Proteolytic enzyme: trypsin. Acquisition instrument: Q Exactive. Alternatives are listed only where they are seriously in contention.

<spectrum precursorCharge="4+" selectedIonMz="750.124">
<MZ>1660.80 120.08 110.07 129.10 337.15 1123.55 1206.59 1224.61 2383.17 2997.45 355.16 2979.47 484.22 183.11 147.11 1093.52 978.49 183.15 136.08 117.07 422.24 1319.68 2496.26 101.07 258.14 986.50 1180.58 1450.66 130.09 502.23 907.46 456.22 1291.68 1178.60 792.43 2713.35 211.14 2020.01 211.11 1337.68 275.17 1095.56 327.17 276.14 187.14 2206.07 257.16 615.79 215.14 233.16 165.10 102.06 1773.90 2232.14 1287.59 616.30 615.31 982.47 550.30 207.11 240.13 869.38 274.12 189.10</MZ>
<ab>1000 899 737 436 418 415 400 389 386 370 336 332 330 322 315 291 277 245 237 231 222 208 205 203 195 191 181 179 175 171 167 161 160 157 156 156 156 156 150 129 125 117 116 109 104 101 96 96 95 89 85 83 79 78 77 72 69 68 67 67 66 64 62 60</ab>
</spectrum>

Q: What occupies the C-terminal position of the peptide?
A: Residue: lysine (K).

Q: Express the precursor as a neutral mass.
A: Using (m/z − 1.00728) × 4, the mass is 2996.467 Da.

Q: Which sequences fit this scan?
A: [-17.0265]-QVGSFLGKGEHTLPIYGHDADIEQFQK
P(correct): 99%

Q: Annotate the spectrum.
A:
m/z 147.11: y(1)
m/z 275.17: y(2)
m/z 422.24: y(3)
m/z 550.30: y(4)
m/z 792.43: y(6)
m/z 907.46: y(7)
m/z 978.49: y(8)
m/z 1093.52: y(9)
m/z 615.79: y(10)^2
m/z 1287.59: y(11)
m/z 1450.66: y(12)
m/z 484.22: y(12)^3
m/z 1660.80: y(14)
m/z 1773.90: y(15)
m/z 2383.17: y(21)
m/z 2496.26: y(22)
m/z 211.11: b(2)
m/z 355.16: b(4)
m/z 502.23: b(5)
m/z 615.31: b(6)
m/z 986.50: b(10)
m/z 1123.55: b(11)
m/z 1224.61: b(12)
m/z 1337.68: b(13)
m/z 2020.01: b(19)
m/z 2206.07: b(21)
m/z 129.10: y(1)-H2O
m/z 130.09: y(1)-NH3
m/z 257.16: y(2)-H2O
m/z 258.14: y(2)-NH3
m/z 2713.35: y(24)-NH3
m/z 337.15: b(4)-H2O
m/z 1206.59: b(12)-H2O
m/z 1319.68: b(13)-H2O
m/z 183.11: a(2)
m/z 240.13: a(3)
m/z 327.17: a(4)
m/z 1095.56: a(11)
m/z 183.15: internal LP-CO
m/z 187.14: internal TL-CO
m/z 211.14: internal LP
m/z 215.14: internal TL
m/z 276.14: internal QF
m/z 101.07: immonium Q
m/z 102.06: immonium E
m/z 110.07: immonium H
m/z 120.08: immonium F
m/z 136.08: immonium Y

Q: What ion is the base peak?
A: For m/z 1660.80, the assignment is y(14): the last 14 residues (PIYGHDADIEQFQK), charge 1+.

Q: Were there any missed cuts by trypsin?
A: The peptide has 1, after K8.